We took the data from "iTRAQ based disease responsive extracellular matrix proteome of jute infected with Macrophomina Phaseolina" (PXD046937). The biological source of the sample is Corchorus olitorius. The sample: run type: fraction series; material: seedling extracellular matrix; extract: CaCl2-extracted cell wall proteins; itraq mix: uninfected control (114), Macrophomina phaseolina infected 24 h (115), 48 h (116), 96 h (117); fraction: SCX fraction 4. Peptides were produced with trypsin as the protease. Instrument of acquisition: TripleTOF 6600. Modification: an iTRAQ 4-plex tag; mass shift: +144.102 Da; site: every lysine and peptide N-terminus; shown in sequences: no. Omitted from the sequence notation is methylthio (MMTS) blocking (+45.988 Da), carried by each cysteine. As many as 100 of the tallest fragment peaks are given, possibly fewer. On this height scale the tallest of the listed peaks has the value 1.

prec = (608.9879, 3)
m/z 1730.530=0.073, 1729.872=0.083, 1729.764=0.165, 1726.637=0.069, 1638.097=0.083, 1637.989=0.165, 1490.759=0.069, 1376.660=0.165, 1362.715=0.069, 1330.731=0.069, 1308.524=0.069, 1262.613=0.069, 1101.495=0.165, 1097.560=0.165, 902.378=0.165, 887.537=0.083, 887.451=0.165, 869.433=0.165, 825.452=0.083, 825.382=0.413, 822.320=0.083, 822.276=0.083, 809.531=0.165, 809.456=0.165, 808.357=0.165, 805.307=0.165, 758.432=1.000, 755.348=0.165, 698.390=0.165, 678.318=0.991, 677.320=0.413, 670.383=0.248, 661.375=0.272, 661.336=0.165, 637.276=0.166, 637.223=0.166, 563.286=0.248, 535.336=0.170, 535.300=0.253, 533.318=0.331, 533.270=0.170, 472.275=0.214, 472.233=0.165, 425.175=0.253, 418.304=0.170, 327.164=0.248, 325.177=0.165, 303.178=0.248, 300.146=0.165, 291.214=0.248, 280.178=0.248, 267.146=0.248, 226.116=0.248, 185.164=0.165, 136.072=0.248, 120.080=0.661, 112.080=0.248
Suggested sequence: GTPYDFLEPQTIGSR
Estimated probability: 90%
Also possible: n/a
Elemental formula: C79[13C]3H125N20[15N]O26
Monoisotopic mass: 1823.9176 Da
Mass error: +13.3 ppm
Explained intensity: 32%
Protein: Aldose 1-epimerase (COLO4_10426, A0A1R3K8L0)
Protein positions: 217-231
Taxon: Corchorus olitorius
Precursor neutral mass: 1823.942 Da
Stretches of unproven order: G1-T2, P3-Y4, E8-P9, Q10-R15
Ions assigned: 120.080 immonium F | 136.072 immonium Y | 303.178 b2 | 327.164 internal PQT | 563.286 b4 | 661.375 y6 | 678.318 b5 | 825.382 b6 | 869.433 y8-H2O | 887.451 y8 | 1262.613 y11 | 1376.660 b11-NH3